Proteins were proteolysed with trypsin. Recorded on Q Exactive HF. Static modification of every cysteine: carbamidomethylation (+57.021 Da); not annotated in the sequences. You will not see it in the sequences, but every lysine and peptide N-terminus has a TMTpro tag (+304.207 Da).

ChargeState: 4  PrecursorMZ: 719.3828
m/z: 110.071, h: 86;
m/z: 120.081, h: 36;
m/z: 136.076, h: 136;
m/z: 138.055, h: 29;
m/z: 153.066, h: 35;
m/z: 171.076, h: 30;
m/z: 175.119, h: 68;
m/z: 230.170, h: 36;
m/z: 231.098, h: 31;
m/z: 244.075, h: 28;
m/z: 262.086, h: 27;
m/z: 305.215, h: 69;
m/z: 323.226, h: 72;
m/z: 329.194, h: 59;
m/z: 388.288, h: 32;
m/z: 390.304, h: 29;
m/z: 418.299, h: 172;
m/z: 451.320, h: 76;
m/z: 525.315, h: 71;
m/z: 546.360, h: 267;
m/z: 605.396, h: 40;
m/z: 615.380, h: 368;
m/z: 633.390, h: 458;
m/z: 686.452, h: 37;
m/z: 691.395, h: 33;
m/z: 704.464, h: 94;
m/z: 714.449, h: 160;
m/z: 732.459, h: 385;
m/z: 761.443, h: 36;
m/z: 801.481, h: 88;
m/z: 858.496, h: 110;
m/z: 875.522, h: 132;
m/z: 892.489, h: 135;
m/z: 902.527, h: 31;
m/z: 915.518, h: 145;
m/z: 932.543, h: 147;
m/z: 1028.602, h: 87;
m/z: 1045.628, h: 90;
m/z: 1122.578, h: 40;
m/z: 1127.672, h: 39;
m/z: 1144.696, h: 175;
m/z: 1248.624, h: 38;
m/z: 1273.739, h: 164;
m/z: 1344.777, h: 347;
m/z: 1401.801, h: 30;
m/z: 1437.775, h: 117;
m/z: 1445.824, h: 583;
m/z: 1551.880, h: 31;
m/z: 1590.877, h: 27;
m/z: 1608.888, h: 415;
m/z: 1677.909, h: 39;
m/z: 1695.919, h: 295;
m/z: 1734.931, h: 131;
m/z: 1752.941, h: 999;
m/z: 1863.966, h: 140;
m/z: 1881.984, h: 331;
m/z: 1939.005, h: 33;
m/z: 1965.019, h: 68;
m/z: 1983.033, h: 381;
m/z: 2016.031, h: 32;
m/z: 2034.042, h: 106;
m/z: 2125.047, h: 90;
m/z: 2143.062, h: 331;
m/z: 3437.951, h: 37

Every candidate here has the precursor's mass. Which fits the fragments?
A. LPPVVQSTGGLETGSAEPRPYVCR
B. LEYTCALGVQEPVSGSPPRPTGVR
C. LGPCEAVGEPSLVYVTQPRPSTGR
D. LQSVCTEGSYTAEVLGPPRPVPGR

Select D (LQSVCTEGSYTAEVLGPPRPVPGR).

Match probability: 99%
Annotated peaks: y1+ = 175.119 | y3+ = 329.194 | y5+ = 525.315 | y8+ = 875.522 | y9+ = 932.543 | y10+ = 1045.628 | y11+ = 1144.696 | y12+ = 1273.739 | y13+ = 1344.777 | y14+ = 1445.824 | y15+ = 1608.888 | y16+ = 1695.919 | y17+ = 1752.941 | y18+ = 1881.984 | y19+ = 1983.033 | y20+ = 2143.062 | b1+ = 418.299 | b2+ = 546.360 | b3+ = 633.390 | b4+ = 732.459 | b5+ = 892.489 | b7+ = 1122.578 | y7-NH3+ = 761.443 | y8-NH3+ = 858.496 | y9-NH3+ = 915.518 | y10-NH3+ = 1028.602 | y11-NH3+ = 1127.672 | y15-H2O+ = 1590.877 | y16-H2O+ = 1677.909 | y17-H2O+ = 1734.931 | y18-H2O+ = 1863.966 | y19-H2O+ = 1965.019 | y20-H2O+ = 2125.047 | b3-H2O+ = 615.380 | b4-H2O+ = 714.449 | b9-H2O+ = 1248.624 | a1+ = 390.304 | a3+ = 605.396 | a4+ = 704.464 | TE internal = 231.098 | CT-H2O internal = 244.075 | CT internal = 262.086 | immonium Y = 136.076 | intact tag = 305.215